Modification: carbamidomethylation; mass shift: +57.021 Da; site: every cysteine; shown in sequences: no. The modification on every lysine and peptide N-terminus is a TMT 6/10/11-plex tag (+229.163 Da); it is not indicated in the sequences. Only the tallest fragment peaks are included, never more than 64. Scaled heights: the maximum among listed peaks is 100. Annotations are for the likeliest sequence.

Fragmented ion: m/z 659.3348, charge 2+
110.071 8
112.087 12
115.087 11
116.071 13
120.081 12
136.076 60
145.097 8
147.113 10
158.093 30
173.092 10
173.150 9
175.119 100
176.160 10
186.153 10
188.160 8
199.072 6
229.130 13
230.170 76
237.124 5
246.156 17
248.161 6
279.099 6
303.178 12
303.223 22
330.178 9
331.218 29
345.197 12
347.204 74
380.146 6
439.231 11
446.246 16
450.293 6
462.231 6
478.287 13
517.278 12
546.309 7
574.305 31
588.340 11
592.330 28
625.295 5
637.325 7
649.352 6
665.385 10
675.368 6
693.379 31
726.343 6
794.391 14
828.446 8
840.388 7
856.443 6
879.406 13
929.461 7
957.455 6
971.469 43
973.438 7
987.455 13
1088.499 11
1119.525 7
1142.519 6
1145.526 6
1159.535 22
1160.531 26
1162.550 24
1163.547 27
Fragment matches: 175.119: y1 +R, 246.156: y2 +A, 347.204: y3 +T, 462.231: y4 +D, 625.295: y5 +Y, 726.343: y6 +T, 840.388: y7 +N, 987.455: y8 +F, 331.218: b1 +T, 478.287: b2 +F, 592.330: b3 +N, 693.379: b4 +T, 856.443: b5 +Y, 971.469: b6 +D, 158.093: y1-NH3, 229.130: y2-NH3, 330.178: y3-NH3, 675.368: b4-H2O, 303.223: a1, 450.293: a2, 665.385: a4, 828.446: a5, 145.097: internal-TA-CO, 173.092: internal-TA, 279.099: internal-YD, 380.146: internal-TYD, 112.087: imm(R-NH3), 120.081: imm(F), 136.076: imm(Y), 230.170: cleaved tag
Top candidate: TFNTYDTAR
Certainty: 0.99
Chemical formula: C55[13C]4H89N14[15N]O19; From protein: EF-hand domain-containing protein D2 homolog (Swip-1, Q9VJ26); Position in protein: 77-85; Taxon: Drosophila melanogaster; Residues whose order the peaks leave open: none

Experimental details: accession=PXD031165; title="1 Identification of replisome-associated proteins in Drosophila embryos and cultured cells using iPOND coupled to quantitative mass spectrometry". The sample originates from Drosophila melanogaster. Experimental condition: extract: iPOND streptavidin pull-down of EdU-labelled nascent chromatin; multiplexed conditions: EdU pulse and thymidine chase replicates. Cleavage enzyme: trypsin. The fragmentation method was HCD.